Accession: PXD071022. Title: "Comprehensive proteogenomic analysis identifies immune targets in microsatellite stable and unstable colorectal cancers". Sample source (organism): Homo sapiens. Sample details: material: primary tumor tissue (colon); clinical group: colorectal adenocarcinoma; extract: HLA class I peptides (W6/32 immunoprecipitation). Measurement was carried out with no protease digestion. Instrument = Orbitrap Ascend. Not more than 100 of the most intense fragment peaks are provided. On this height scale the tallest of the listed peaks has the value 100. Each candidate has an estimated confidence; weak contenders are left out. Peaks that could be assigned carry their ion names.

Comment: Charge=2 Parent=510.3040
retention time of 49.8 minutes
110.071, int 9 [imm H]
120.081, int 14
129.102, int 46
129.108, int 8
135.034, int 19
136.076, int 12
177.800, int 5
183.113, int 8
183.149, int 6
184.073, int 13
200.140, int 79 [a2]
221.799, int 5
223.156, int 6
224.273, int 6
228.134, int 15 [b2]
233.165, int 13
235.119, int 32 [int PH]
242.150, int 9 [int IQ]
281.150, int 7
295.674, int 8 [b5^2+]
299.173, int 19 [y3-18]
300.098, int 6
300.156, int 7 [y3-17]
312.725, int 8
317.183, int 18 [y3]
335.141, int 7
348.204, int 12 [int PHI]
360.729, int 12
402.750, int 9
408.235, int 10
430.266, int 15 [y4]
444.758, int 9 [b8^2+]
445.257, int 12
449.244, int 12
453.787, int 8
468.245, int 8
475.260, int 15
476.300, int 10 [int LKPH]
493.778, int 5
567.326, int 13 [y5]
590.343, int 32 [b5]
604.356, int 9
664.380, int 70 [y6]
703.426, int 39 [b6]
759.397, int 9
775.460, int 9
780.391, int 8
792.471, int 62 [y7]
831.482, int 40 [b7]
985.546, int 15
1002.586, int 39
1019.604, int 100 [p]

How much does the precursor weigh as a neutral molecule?
1018.593 Da, calculated as (m/z − 1.00728) × 2.

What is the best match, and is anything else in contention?
NLKPHIQGI 99%

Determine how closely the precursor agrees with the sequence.
Calculated m/z 510.3035 implies an error of +1.1 ppm.

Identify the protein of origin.
Importin-7 (IPO7, O95373), residues 341 to 349.

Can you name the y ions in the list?
y3, y4, y5, y6 and y7.

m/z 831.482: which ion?
m/z 831.482 is due to b7, that is, the first 7 residues (NLKPHIQ), charge 1+.